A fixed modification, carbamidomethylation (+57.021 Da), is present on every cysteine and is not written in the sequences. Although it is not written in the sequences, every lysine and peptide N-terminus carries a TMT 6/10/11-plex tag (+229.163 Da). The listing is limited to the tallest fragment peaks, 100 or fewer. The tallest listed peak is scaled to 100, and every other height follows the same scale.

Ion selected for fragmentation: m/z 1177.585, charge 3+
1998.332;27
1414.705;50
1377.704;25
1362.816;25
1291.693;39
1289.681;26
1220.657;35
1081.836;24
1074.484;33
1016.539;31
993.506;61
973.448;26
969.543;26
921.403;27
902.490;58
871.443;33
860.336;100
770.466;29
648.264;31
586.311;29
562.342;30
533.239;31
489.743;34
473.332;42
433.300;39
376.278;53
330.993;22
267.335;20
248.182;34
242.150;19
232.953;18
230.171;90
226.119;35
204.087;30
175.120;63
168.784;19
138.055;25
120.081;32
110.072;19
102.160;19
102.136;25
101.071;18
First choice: TNSSPSVNTTASGVEDLNIIQVTIPDDDNER
Match probability: 0.90
Next best: none close
Modifications: only the fixed ones
Theoretical neutral mass: 3529.7223 Da
Backbone bonds with an ion: 10 of 30
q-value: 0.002
Species: Rattus norvegicus
Measured neutral mass: 3529.733 Da
Fragment annotation: 101.071: immonium Q, 175.120: y1, 230.171: tag ion, 533.239: y4, 648.264: y5, 860.336: y7, 902.490: b7, 973.448: y8, 1016.539: b8, 1074.484: y9, 1289.681: b11, 1414.705: y12

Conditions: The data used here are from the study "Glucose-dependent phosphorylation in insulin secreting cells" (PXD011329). The sample derives from Rattus norvegicus. The sample: strain: INS-1E; material: cell lysate; medium: Krebs-Ringer bicarbonate HEPES buffer; extract: TiO2 phosphopeptide-enriched; multiplexed conditions: high glucose 16.7 mM and low glucose 2.5 mM at 5, 30 and 60 min. Digestion enzyme: trypsin. Which instrument? LTQ Orbitrap Elite.